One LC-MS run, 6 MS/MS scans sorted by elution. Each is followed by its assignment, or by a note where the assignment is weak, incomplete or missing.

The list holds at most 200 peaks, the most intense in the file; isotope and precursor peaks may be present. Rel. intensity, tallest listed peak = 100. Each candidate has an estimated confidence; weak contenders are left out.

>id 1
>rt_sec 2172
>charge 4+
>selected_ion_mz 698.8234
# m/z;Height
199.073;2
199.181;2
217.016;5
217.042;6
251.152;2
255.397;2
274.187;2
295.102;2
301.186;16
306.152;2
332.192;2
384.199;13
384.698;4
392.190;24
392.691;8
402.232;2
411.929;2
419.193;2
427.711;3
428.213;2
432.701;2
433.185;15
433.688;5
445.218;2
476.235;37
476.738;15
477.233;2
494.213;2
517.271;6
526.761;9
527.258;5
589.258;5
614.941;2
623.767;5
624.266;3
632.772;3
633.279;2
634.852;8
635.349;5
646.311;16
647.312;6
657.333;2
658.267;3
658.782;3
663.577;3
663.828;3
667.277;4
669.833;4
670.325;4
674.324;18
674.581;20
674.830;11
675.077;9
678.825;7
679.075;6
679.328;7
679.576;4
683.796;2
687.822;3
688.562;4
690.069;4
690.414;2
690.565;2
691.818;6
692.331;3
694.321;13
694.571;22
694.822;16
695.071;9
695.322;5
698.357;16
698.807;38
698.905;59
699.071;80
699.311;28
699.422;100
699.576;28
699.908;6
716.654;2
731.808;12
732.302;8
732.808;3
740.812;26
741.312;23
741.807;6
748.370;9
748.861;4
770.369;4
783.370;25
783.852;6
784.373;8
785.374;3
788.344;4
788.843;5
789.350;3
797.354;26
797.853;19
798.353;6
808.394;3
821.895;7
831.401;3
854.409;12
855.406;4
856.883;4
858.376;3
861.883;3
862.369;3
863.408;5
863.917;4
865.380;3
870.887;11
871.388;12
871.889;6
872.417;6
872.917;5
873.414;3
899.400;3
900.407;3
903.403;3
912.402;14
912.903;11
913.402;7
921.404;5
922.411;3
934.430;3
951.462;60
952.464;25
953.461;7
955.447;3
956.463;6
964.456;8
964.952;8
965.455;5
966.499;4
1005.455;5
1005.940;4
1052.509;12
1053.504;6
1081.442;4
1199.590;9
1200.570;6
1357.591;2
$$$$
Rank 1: RNSSPRS[+79.9663]PTNSSEIFTPAHEENVR
How sure: likely, 70%
Runners-up: RNSS[+79.9663]PRSPTNSSEIFTPAHEENVR, long shot, 15%; RNS[+79.9663]SPRSPTNSSEIFTPAHEENVR, long shot, 10%
Peak labels for the first candidate: 274.187 (y2), 384.199 (b7-H3PO4²⁺), 384.698 (b7-H3PO4²⁺ iso1), 392.190 (y6²⁺), 392.691 (y6²⁺ iso1), 419.193 (y7-NH3²⁺), 427.711 (y7²⁺), 428.213 (y7²⁺ iso1), 433.185 (b7²⁺), 433.688 (b7²⁺ iso1), 445.218 (b4), 476.235 (y8²⁺), 476.738 (y8²⁺ iso1), 477.233 (internal SEIF), 494.213 (b13³⁺), 517.271 (y4), 526.761 (y9²⁺), 527.258 (y9²⁺ iso1), 589.258 (b10²⁺), 623.767 (b11-H2O²⁺), 624.266 (b11-H2O²⁺ iso1), 632.772 (b11²⁺), 646.311 (y5), 647.312 (y5 iso1), 667.277 (b12-H2O²⁺), 674.324 (precursor-H3PO4⁴⁺), 674.581 (precursor-H3PO4⁴⁺ iso1), 674.830 (precursor-H3PO4⁴⁺ iso2), 675.077 (precursor-H3PO4⁴⁺ iso3), 691.818 (b13-H3PO4²⁺), 694.321 (precursor-H2O⁴⁺), 694.571 (precursor-NH3⁴⁺), 694.822 (precursor-NH3⁴⁺ iso1), 695.071 (precursor-NH3⁴⁺ iso2), 695.322 (precursor-NH3⁴⁺ iso3), 731.808 (b13-H2O²⁺), 740.812 (b13²⁺), 741.312 (b13²⁺ iso1), 741.807 (b13²⁺ iso2), 748.370 (b14-H3PO4²⁺), 783.370 (y6), 784.373 (y6 iso1), 785.374 (y6 iso2), 788.344 (b14-H2O²⁺), 788.843 (b14-NH3²⁺), 789.350 (b14-NH3²⁺ iso1), 797.354 (b14²⁺), 797.853 (b14²⁺ iso1), 798.353 (b14²⁺ iso2), 808.394 (y14²⁺), 821.895 (b15-H3PO4²⁺), 854.409 (y7), 855.406 (y7 iso1), 856.883 (y15-NH3²⁺), 861.883 (b15-H2O²⁺), 862.369 (b15-NH3²⁺), 865.380 (b7), 870.887 (b15²⁺), 871.388 (b15²⁺ iso1), 871.889 (b15²⁺ iso2), 872.417 (b16-H3PO4²⁺), 872.917 (b16-H3PO4²⁺ iso1), 873.414 (b16-H3PO4²⁺ iso2), 912.402 (b16-H2O²⁺), 912.903 (b16-H2O²⁺ iso1), 913.402 (b16-H2O²⁺ iso2), 921.404 (b16²⁺), 934.430 (y8-NH3), 951.462 (y8), 952.464 (y8 iso1), 953.461 (y8 iso2), 955.447 (y17-H2O²⁺), 956.463 (b18-H3PO4²⁺), 964.456 (y17²⁺), 964.952 (y17²⁺ iso1), 965.455 (y17²⁺ iso2), 1005.455 (b18²⁺), 1052.509 (y9), 1053.504 (y9 iso1), 1199.590 (y10)

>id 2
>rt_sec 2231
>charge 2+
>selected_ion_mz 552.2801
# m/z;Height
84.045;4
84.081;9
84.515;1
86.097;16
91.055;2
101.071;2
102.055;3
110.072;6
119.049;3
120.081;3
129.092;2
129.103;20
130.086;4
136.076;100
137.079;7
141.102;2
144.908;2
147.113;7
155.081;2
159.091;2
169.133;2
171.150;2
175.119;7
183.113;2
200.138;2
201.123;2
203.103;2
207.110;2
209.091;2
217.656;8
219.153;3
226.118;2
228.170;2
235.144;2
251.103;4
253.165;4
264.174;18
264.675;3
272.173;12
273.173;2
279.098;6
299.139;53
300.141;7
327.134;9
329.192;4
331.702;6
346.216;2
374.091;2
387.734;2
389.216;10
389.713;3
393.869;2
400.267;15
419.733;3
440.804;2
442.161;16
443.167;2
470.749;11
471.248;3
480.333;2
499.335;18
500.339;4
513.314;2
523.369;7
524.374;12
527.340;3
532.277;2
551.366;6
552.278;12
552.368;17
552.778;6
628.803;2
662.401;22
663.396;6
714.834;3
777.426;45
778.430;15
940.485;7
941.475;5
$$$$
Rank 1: YYDYVKPR
How sure: near certain, 99%
Peak labels: 84.081 (immonium K-NH3), 136.076 (immonium Y), 137.079 (immonium Y iso1), 175.119 (y1), 228.170 (internal VK), 251.103 (internal YD-CO), 272.173 (y2), 273.173 (y2 iso1), 279.098 (internal YD), 299.139 (a2), 300.141 (a2 iso1), 327.134 (b2), 331.702 (y5²⁺), 389.216 (y6²⁺), 400.267 (y3), 442.161 (b3), 443.167 (b3 iso1), 470.749 (y7²⁺), 471.248 (y7²⁺ iso1), 499.335 (y4), 500.339 (y4 iso1), 552.278 (precursor²⁺), 552.778 (precursor²⁺ iso1), 662.401 (y5), 777.426 (y6), 778.430 (y6 iso1), 940.485 (y7)

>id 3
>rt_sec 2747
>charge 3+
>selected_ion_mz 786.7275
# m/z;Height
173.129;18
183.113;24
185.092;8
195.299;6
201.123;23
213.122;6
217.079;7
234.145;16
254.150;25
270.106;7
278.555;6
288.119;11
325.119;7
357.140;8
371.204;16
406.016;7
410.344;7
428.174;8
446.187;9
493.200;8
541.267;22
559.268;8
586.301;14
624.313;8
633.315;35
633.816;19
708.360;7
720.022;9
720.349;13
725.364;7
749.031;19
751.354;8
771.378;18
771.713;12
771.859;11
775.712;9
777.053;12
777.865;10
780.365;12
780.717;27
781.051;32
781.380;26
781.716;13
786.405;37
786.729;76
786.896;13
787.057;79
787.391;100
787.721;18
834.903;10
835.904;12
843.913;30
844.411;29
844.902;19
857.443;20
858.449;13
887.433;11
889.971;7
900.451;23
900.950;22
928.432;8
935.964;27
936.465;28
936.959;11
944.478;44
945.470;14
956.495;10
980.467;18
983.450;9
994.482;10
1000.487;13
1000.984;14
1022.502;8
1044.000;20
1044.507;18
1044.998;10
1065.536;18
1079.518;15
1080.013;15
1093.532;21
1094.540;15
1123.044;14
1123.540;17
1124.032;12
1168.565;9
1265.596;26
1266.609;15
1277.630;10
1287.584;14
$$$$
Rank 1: no peptide assigned

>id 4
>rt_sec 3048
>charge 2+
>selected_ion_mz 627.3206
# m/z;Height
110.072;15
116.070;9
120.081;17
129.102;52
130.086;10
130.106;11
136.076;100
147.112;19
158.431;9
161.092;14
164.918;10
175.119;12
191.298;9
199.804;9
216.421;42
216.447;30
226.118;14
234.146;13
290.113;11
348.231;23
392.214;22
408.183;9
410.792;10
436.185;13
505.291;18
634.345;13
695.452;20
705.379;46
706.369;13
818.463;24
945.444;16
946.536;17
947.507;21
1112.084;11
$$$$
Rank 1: GSYGALAEISASK
How sure: near certain, 99%
Peak labels: 129.102 (y1-H2O), 130.086 (y1-NH3), 130.106 (y1-H2O iso1), 136.076 (immonium Y), 147.112 (y1), 234.146 (y2), 290.113 (b3-H2O), 392.214 (y4), 436.185 (b5), 505.291 (y5), 634.345 (y6), 705.379 (y7), 818.463 (y8), 946.536 (y10)

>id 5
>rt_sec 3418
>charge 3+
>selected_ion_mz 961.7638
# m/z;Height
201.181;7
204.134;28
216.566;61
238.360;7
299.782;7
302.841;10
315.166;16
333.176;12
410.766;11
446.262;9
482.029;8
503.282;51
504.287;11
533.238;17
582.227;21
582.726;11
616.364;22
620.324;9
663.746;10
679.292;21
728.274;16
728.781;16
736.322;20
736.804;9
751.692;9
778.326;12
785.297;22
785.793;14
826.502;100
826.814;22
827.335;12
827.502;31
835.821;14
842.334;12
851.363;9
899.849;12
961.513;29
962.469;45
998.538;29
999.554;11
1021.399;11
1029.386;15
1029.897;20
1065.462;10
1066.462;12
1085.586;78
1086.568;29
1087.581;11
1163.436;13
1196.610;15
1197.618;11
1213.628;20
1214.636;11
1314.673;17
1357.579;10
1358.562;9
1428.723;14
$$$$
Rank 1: LSRHGS[+79.9663]GADSDYENTQSGDPLLGLEGK
How sure: toss-up, 45%
Runners-up: LS[+79.9663]RHGSGADSDYENTQSGDPLLGLEGK, long shot, 35%; LSRHGSGADS[+79.9663]DYENTQSGDPLLGLEGK, long shot, 15%
Peak labels for the first candidate: 204.134 (y2), 315.166 (y3-H2O), 333.176 (y3), 446.262 (y4), 503.282 (y5), 504.287 (y5 iso1), 533.238 (b11-H3PO4²⁺), 582.227 (b11²⁺), 582.726 (b11²⁺ iso1), 616.364 (y6), 620.324 (b6-H3PO4), 663.746 (b12²⁺), 679.292 (b13-H3PO4²⁺), 728.274 (b13²⁺), 728.781 (b13²⁺ iso1), 736.322 (b14-H3PO4²⁺), 785.297 (b14²⁺), 785.793 (b14²⁺ iso1), 826.502 (y8), 826.814 (b15-H2O²⁺), 827.502 (y8 iso1), 835.821 (b15²⁺), 899.849 (b16²⁺), 998.538 (y10), 1029.386 (b19²⁺), 1029.897 (b19²⁺ iso1), 1065.462 (b11-H3PO4), 1066.462 (b11-H3PO4 iso1), 1085.586 (y11), 1163.436 (b11), 1196.610 (y12-NH3), 1197.618 (y12-NH3 iso1), 1213.628 (y12), 1214.636 (y12 iso1), 1314.673 (y13), 1357.579 (b13-H3PO4), 1428.723 (y14)

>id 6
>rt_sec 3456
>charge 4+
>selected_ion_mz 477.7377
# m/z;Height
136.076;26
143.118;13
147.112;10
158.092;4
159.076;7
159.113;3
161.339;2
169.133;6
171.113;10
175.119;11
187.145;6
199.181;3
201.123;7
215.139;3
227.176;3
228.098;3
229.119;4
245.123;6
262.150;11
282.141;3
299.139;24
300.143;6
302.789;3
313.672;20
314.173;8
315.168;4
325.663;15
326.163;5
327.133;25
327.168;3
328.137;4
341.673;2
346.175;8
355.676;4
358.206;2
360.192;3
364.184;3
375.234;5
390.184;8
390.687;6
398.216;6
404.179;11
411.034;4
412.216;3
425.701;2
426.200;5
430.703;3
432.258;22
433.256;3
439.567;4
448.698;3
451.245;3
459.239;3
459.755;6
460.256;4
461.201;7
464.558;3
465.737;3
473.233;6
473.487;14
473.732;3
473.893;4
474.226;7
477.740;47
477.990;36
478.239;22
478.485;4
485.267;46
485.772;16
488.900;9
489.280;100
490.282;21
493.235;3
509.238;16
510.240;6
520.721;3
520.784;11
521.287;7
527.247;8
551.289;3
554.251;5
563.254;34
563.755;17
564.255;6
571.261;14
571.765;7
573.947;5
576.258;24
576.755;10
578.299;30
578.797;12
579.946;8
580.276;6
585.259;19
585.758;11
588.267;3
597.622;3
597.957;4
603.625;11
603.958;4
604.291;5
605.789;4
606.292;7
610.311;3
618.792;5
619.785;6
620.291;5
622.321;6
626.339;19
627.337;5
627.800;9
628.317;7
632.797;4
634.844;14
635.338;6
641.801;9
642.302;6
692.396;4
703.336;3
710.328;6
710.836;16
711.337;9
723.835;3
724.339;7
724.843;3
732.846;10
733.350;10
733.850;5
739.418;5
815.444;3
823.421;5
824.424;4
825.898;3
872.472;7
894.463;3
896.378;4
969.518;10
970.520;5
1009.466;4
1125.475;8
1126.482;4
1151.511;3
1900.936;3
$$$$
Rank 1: VASSVPVENFTIHGGLSR and a calcium ion in place of two protons (+37.947 Da), position not fixed by the fragments
How sure: very likely, 90%
Peak labels: 143.118 (a2), 158.092 (y1-NH3), 171.113 (b2), 175.119 (y1), 245.123 (y2-NH3), 262.150 (y2), 313.672 (y6²⁺), 314.173 (y6²⁺ iso1), 315.168 (internal GGLS), 358.206 (y3-NH3), 375.234 (y3), 432.258 (y4), 473.233 (precursor-H2O⁴⁺), 473.487 (precursor-NH3⁴⁺), 477.740 (precursor⁴⁺), 477.990 (precursor⁴⁺ iso1), 478.239 (precursor⁴⁺ iso2), 485.267 (y9-H2O²⁺), 485.772 (y9-H2O²⁺ iso1), 488.900 (y13³⁺), 489.280 (y5), 490.282 (y5 iso1), 551.289 (y10²⁺), 579.946 (y16³⁺), 580.276 (y16³⁺ iso1), 603.625 (y17³⁺), 603.958 (y17³⁺ iso1), 604.291 (y17³⁺ iso2), 626.339 (y6), 627.337 (y6 iso1), 710.328 (b13²⁺), 723.835 (y13-H2O²⁺), 724.339 (y13-NH3²⁺), 724.843 (y13-NH3²⁺ iso1), 732.846 (y13²⁺), 733.350 (y13²⁺ iso1), 733.850 (y13²⁺ iso2), 739.418 (y7), 825.898 (y15²⁺), 969.518 (y9-H2O), 970.520 (y9-H2O iso1), 1151.511 (b11-H2O)

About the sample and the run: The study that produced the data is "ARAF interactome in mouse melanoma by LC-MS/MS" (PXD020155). In terms of species, the sample is from Mus musculus. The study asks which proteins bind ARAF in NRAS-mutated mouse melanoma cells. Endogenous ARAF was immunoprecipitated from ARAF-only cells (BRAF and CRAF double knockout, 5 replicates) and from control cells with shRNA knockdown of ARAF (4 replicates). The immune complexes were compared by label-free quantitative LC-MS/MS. Recorded for this sample: strain: NRAS-mutated mouse melanoma cells; material: cultured melanoma cells; medium: HAM F-12 with 10% fetal bovine serum; extract: anti-ARAF immunoprecipitation, on-bead tryptic digest. Proteolysis was carried out with trypsin. Instrument used: Q Exactive HF-X. Fragmentation used: HCD.